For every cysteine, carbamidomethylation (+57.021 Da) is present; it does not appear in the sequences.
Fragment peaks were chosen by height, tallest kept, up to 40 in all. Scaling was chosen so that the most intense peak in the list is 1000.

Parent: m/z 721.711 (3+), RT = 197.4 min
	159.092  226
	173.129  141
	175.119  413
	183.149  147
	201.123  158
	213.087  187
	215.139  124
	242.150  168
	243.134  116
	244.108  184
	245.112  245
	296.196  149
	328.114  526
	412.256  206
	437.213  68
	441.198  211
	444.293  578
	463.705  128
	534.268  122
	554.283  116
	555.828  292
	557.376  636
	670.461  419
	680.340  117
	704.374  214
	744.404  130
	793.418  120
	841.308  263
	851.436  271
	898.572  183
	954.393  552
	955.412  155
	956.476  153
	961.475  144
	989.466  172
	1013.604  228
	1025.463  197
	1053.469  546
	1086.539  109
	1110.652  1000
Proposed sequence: SYM(+15.99)DRGDLVPDDLILGLVR
Match probability: 0.99
Runners-up: none
Modifications: oxidation on M3 | Theoretical neutral mass: 2162.1042 Da | Intensity explained: 62% | Bond coverage: 9 of 18 | Specificity: one end was not made by the enzyme
Interpreted peaks:
m/z 175.119: y1
m/z 444.293: y4
m/z 557.376: y5
m/z 670.461: y6
m/z 898.572: y8
m/z 1013.604: y9
m/z 1110.652: y10
m/z 555.828: y10^2
m/z 841.308: b7
m/z 954.393: b8
m/z 1053.469: b9
m/z 989.466: b9-CH4SO
m/z 213.087: int PD
m/z 328.114: int PDD
m/z 441.198: int PDDL
m/z 554.283: int PDDLI

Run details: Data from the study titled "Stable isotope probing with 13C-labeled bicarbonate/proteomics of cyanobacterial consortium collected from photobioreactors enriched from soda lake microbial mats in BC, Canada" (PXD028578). This one is from Phormidium sp. OSCR. Recorded for this sample: material: cell pellet; treatment: 13C-bicarbonate (2% 13C); setting: stirred photobioreactor, 16:8 h light:dark. Proteolytic enzyme: trypsin. Instrument and fragmentation method: Q Exactive, HCD.